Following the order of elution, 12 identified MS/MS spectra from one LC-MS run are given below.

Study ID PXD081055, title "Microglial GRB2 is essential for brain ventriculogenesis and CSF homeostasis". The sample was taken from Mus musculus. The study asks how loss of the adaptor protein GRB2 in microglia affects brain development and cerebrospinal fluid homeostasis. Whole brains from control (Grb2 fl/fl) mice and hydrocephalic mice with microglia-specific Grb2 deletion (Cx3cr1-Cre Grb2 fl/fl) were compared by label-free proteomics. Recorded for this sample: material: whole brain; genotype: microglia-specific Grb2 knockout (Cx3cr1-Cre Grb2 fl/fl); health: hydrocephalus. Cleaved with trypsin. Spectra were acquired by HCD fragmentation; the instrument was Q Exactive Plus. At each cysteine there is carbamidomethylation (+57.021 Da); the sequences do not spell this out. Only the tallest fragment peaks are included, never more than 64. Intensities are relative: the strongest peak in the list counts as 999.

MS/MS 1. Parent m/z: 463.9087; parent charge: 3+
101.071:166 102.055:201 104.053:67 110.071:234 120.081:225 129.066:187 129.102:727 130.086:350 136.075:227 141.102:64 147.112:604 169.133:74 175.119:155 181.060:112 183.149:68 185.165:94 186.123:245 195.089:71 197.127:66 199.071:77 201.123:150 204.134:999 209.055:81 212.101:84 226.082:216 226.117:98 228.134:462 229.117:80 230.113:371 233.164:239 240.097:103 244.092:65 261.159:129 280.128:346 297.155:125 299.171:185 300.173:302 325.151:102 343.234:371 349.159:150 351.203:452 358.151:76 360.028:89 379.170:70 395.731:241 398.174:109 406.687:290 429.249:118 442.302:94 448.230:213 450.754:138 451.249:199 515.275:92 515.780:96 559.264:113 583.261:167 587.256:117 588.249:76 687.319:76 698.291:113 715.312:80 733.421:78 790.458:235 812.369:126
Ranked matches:
1) ENVEQPNHVPVK - 0.90
Mods: none
Mass error: -0.4 ppm
Measured neutral mass: 1388.704 Da
Ions assigned: Q immonium = 101.071, a1 = 102.055, H immonium = 110.071, y1-H2O = 129.102, y1-NH3 = 130.086, y1 = 147.112, b2-H2O = 226.082, b2 = 244.092, b3-H2O = 325.151, y3 = 343.234, internal PNH = 349.159, y7 2+ = 395.731, y4 = 442.302, internal PNHV = 448.230, y8-NH3 2+ = 451.249, y9-H2O 2+ = 515.275, y9-H2O 2+ 13C = 515.780, y7 = 790.458

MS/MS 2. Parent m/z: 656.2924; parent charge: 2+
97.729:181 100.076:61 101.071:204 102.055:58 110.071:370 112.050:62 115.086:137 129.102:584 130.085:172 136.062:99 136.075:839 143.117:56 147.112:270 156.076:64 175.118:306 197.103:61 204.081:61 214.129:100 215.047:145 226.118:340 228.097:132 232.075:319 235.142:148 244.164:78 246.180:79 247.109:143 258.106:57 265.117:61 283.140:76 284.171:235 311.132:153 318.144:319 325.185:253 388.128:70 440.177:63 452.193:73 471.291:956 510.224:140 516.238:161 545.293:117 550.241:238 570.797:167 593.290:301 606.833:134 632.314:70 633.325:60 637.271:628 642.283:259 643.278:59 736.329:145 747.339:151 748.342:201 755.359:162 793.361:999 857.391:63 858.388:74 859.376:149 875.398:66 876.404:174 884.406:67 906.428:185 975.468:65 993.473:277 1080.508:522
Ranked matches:
1) ACSSLGVSGGTCR - 0.99
Mods: only the fixed ones
Mass error: -0.4 ppm
Measured neutral mass: 1310.570 Da
Ions assigned: y1 = 175.118, a2 = 204.081, b2 = 232.075, b4-H2O = 388.128, y5 = 550.241, y6 = 637.271, y7 = 736.329, y8 = 793.361, b10-H2O = 858.388, y10-H2O = 975.468, y10 = 993.473, y11 = 1080.508

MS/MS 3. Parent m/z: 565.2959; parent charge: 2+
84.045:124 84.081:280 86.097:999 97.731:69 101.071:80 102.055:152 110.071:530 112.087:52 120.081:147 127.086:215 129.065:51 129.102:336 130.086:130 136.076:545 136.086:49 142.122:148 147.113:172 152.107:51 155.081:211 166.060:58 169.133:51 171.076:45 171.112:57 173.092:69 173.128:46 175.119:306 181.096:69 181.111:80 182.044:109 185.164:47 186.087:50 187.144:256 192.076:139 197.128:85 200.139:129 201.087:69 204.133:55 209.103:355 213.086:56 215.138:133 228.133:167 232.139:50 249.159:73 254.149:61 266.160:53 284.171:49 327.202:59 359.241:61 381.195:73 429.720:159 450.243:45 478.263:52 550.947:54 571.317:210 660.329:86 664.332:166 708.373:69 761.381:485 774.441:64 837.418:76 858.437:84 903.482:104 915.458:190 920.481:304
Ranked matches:
1) LTGPPPSFEGK - 0.99
Mods: none
Mass error: -3.8 ppm
Measured neutral mass: 1128.577 Da
Ions assigned: E-H2O immonium = 84.045, K-NH3 immonium = 84.081, L/I immonium = 86.097, E immonium = 102.055, F immonium = 120.081, y1-H2O = 129.102, y1-NH3 = 130.086, y1 = 147.113, a2 = 187.144, b2-H2O = 197.128, y2 = 204.133, b2 = 215.138, b3-H2O = 254.149, y7 2+ = 381.195, y8 2+ = 429.720, y6 = 664.332, y7 = 761.381, y8 = 858.437, y9 = 915.458

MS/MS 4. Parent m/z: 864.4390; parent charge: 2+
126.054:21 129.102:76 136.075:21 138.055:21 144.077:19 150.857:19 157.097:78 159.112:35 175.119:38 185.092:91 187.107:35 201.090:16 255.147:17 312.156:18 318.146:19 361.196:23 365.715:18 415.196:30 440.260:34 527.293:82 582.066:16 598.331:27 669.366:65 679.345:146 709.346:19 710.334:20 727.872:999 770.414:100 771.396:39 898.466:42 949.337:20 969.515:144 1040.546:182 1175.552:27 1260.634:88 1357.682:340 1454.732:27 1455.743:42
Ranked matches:
1) SVSPPGYAAQTAASPAPR - 0.99
Mods: none
Mass error: -0.2 ppm
Measured neutral mass: 1726.863 Da
Ions assigned: Y immonium = 136.075, internal SP-CO = 157.097, a2 = 159.112, y1 = 175.119, internal SP = 185.092, b2 = 187.107, y2-NH3 = 255.147, internal PGY = 318.146, internal PPGY = 415.196, y4 = 440.260, y5 = 527.293, y6 = 598.331, y7 = 669.366, y14 2+ = 679.345, y15 2+ = 727.872, y8 = 770.414, y9 = 898.466, y10 = 969.515, y11 = 1040.546, y13 = 1260.634, y14 = 1357.682, y15 = 1454.732, y15 13C = 1455.743

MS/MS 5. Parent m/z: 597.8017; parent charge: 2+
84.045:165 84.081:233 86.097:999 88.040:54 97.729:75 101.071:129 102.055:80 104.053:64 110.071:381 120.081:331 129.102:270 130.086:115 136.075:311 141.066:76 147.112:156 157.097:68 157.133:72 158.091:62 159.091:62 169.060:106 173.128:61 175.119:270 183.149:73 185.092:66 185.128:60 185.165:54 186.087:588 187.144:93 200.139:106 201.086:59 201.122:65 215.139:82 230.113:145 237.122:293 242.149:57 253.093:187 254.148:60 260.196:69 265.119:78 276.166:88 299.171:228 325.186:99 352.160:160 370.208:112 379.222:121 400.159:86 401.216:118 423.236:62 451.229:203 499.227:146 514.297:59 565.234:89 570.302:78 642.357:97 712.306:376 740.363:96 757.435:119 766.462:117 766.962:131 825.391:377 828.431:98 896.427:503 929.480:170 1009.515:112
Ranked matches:
1) ANIAIFCETR - 0.99
Mods: only the fixed ones
Mass error: +2.1 ppm
Measured neutral mass: 1193.589 Da
Ions assigned: E-H2O immonium = 84.045, L/I immonium = 86.097, E immonium = 102.055, F immonium = 120.081, internal IA-CO = 157.133, a2 = 158.091, b2-NH3 = 169.060, y1 = 175.119, internal IA = 185.128, b2 = 186.087, y2 = 276.166, b3 = 299.171, b4 = 370.208, y4 = 565.234, y5 = 712.306, y6 = 825.391, y7 = 896.427, y8 = 1009.515

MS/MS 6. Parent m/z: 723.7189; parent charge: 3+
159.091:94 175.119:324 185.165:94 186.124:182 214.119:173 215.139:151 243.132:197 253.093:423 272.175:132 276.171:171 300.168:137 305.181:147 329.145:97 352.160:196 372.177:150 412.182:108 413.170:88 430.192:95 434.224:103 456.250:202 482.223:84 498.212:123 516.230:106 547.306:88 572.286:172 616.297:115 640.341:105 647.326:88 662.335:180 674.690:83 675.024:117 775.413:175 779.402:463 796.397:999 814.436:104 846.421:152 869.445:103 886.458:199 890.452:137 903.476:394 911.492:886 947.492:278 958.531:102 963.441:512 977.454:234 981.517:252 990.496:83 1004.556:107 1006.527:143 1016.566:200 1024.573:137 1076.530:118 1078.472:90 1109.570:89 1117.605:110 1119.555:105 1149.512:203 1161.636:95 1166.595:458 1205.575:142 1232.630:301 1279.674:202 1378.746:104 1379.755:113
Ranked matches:
1) FKGEETVVIGQGKPYVFDR - 0.90
Mods: none
Mass error: +3.8 ppm
Measured neutral mass: 2168.135 Da
Ions assigned: y1 = 175.119, b2 = 276.171, y11 2+ = 640.341, y18 3+ = 674.690, y18 3+ 13C = 675.024, y6 = 796.397, b8 = 890.452, y17 2+ = 947.492, y8 = 981.517, y9 = 1109.570, y10 = 1166.595, y11 = 1279.674, y12 = 1378.746, y12 13C = 1379.755
Further peaks fit a co-eluting peptide: VNDTIQIDLETGK [z=2] - b2 = 214.119, y3 = 305.181, b3 = 329.145, b4 = 430.192, y4 = 434.224, y5 = 547.306, y6 = 662.335, y7 = 775.413, y8 = 903.476, y9 = 1016.566, y10 = 1117.605, y11 = 1232.630

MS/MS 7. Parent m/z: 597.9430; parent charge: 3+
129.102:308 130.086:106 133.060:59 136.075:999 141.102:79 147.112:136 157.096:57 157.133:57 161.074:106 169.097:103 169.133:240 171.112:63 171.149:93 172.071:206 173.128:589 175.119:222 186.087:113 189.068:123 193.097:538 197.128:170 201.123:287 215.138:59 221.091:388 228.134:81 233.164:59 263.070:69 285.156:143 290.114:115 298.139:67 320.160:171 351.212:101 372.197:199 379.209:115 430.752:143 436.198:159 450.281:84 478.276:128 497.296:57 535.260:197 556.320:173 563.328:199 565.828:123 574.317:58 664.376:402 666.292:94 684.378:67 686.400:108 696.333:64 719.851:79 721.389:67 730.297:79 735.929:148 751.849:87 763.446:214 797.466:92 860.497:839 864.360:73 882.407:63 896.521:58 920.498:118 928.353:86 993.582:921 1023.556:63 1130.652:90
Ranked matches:
1) GMTPAEAEM[+15.9949]HFLENAK - 0.90
Mods: oxidation on M9
Mass error: +5.8 ppm
Measured neutral mass: 1790.807 Da
Ions assigned: y1-H2O = 129.102, y1-NH3 = 130.086, y1 = 147.112, a2 = 161.074, b2 = 189.068, y2-NH3 = 201.123, b3 = 290.114, y5 = 574.317, b12 2+ = 666.292, y13-CH4SO 2+ = 719.851, y6 = 721.389, y13 2+ = 751.849
Further peaks fit a co-eluting peptide: GNYPVTGLAFR [z=2] - b2 = 172.071, y1 = 175.119, y5 = 563.328, y6 = 664.376, y7 = 763.446, y8 = 860.497, y9 = 1023.556

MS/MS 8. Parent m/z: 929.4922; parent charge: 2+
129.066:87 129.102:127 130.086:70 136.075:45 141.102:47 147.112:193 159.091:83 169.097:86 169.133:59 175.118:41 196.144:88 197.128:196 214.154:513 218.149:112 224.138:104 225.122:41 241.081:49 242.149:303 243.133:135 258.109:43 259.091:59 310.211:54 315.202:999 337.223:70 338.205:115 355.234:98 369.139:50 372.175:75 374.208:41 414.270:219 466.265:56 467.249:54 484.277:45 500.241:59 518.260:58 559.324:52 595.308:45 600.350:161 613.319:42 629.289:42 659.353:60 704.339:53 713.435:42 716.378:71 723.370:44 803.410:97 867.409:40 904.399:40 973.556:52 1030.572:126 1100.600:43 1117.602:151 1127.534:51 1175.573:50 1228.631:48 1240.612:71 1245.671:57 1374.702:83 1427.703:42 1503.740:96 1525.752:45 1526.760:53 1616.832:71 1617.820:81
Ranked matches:
1) QIIEEQSGPYIWVPAK - 0.99
Mods: none
Mass error: +1.4 ppm
Measured neutral mass: 1856.970 Da
Ions assigned: y1-H2O = 129.102, y1-NH3 = 130.086, Y immonium = 136.075, internal PA-CO = 141.102, y1 = 147.112, W immonium = 159.091, internal PA = 169.097, internal VP-CO = 169.133, internal VP = 197.128, a2 = 214.154, y2 = 218.149, b2-H2O = 224.138, b2-NH3 = 225.122, internal EE-H2O = 241.081, b2 = 242.149, internal IE = 243.133, internal EQ = 258.109, internal EE = 259.091, y3 = 315.202, b3-H2O = 337.223, b3-NH3 = 338.205, b3 = 355.234, internal IEE = 372.175, internal PYI = 374.208, y4 = 414.270, b4-H2O = 466.265, b4-NH3 = 467.249, b4 = 484.277, b5-H2O = 595.308, y5 = 600.350, b5 = 613.319, internal PYIWV = 659.353, y6 = 713.435, b6-H2O = 723.370, y8 = 973.556, y9 = 1030.572, y10 = 1117.602, b10-H2O = 1127.534, y11-NH3 = 1228.631, b11-H2O = 1240.612, y11 = 1245.671, y12 = 1374.702, y13 = 1503.740, b13-H2O = 1525.752, b13-NH3 = 1526.760, y14 = 1616.832

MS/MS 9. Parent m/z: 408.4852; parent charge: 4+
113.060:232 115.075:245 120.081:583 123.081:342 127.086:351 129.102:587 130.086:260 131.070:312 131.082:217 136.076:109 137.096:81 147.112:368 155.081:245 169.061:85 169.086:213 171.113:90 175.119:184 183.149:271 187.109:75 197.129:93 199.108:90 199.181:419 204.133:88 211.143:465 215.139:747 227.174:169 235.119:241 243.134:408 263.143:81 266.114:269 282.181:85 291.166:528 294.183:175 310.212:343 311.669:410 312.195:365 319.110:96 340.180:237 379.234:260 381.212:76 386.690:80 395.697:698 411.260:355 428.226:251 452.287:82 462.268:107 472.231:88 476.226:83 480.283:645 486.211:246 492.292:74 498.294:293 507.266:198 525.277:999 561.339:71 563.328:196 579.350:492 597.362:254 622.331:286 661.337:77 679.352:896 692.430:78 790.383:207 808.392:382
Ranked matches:
1) TPLVSVLLEGPPHSGK - 0.99
Mods: none
Mass error: +1.6 ppm
Measured neutral mass: 1629.912 Da
Ions assigned: internal GP-CO = 127.086, y1-H2O = 129.102, y1-NH3 = 130.086, y1 = 147.112, internal GP = 155.081, a2 = 171.113, internal PL-CO = 183.149, y2-NH3 = 187.109, b2 = 199.108, internal LL-CO = 199.181, y2 = 204.133, internal PL = 211.143, internal LE-CO = 215.139, internal LL = 227.174, internal PH = 235.119, internal LE = 243.134, y5 2+ = 263.143, y3 = 291.166, b3-H2O = 294.183, internal PLV = 310.212, y6 2+ = 311.669, b3 = 312.195, y7 2+ = 340.180, y8-H2O 2+ = 395.697, b4 = 411.260, y4 = 428.226, internal PPHSG = 476.226, b5-H2O = 480.283, b5 = 498.294, y5-H2O = 507.266, y5 = 525.277, b6-H2O = 579.350, b6 = 597.362, y6 = 622.331, y7-H2O = 661.337, y7 = 679.352, b7-H2O = 692.430, y8-H2O = 790.383, y8 = 808.392

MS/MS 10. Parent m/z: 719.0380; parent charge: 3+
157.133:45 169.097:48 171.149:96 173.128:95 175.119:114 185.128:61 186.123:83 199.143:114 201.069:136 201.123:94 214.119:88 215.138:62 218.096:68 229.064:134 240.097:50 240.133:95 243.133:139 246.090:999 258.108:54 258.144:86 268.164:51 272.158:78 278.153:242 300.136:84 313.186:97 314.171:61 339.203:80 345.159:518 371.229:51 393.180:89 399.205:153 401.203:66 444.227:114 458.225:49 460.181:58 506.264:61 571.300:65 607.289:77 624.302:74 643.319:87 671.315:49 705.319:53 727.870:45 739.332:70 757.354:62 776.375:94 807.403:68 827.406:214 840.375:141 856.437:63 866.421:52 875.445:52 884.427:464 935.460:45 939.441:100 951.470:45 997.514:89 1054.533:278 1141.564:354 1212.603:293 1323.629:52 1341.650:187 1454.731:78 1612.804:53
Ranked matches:
1) MNVVVSALEASGLGPSHLDMK - 0.99
Mods: none
Mass error: +5.0 ppm
Measured neutral mass: 2154.092 Da
Ions assigned: internal AL-CO = 157.133, internal VV-CO = 171.149, internal AL = 185.128, internal NV-CO = 186.123, internal VV = 199.143, internal NV = 214.119, internal LE-CO = 215.138, a2 = 218.096, b2-NH3 = 229.064, internal VSA-H2O = 240.133, internal LE = 243.133, b2 = 246.090, internal VSA = 258.144, internal LGP = 268.164, internal SAL = 272.158, y2 = 278.153, internal NVV = 313.186, internal ALE = 314.171, b3 = 345.159, internal VSAL = 371.229, y3 = 393.180, internal SALE = 401.203, b4 = 444.227, y4 = 506.264, y5 = 643.319, y14 2+ = 727.870, y7 = 827.406, y17 2+ = 856.437, y8-H2O = 866.421, y8 = 884.427, y9 = 997.514, y10 = 1054.533, y11 = 1141.564, y12 = 1212.603, y13-H2O = 1323.629, y13 = 1341.650, y14 = 1454.731, y16 = 1612.804

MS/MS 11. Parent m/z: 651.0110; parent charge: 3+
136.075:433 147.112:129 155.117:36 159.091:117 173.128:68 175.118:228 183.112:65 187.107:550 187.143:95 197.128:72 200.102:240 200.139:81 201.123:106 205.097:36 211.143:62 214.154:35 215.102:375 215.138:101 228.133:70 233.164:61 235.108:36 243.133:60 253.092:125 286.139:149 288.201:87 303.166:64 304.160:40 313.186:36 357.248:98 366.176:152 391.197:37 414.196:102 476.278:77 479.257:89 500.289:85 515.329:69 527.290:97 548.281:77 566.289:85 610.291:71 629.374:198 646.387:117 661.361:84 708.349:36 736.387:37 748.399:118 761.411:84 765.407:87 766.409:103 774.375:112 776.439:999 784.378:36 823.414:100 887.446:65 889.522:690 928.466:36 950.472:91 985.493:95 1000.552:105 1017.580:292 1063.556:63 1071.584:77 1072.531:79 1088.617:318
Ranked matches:
1) DHLLSISLSGYINYLDK - 0.99
Mods: none
Mass error: +0.7 ppm
Measured neutral mass: 1950.011 Da
Ions assigned: Y immonium = 136.075, y1 = 147.112, b2 = 253.092, b3 = 366.176, b4 = 479.257, b5-H2O = 548.281, b5 = 566.289, b6-H2O = 661.361, b7-H2O = 748.399, y6 = 765.407, b7 = 766.409, y7 = 928.466, y8 = 985.493, y9 = 1072.531
Further peaks fit a co-eluting peptide: DVAQIFNNILR [z=2] - y1 = 175.118, b2 = 215.102, b3 = 286.139, y2 = 288.201, b4 = 414.196, y4 = 515.329, y6 = 776.439, y7 = 889.522, y8 = 1017.580, y9 = 1088.617

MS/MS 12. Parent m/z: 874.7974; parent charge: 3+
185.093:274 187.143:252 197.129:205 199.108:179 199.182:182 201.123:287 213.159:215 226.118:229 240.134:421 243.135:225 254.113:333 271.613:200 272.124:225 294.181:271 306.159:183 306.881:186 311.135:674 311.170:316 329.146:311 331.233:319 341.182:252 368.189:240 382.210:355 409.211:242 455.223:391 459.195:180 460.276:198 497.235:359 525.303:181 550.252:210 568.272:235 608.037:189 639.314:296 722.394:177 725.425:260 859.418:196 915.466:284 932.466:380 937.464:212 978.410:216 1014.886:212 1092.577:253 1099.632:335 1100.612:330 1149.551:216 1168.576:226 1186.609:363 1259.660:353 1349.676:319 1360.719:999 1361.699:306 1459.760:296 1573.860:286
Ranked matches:
1) [+42.0106]-AASGPAAAAPSGVLVTCGLEQVLEALK - 0.90
Mods: acetylation on the N-terminus
Mass error: -1.2 ppm
Measured neutral mass: 2621.370 Da
Ions assigned: b2 = 185.093, internal GPA = 226.118, internal PAA = 240.134, b3-H2O = 254.113, b3 = 272.124, b4-H2O = 311.135, internal PAAA = 311.170, b4 = 329.146, y3 = 331.233, internal PSGV = 341.182, internal PAAAA = 382.210, y4 = 460.276, b6 = 497.235, b7-H2O = 550.252, b7 = 568.272, b8 = 639.314, y10 = 1099.632, y11 = 1259.660, y12 = 1360.719, y13 = 1459.760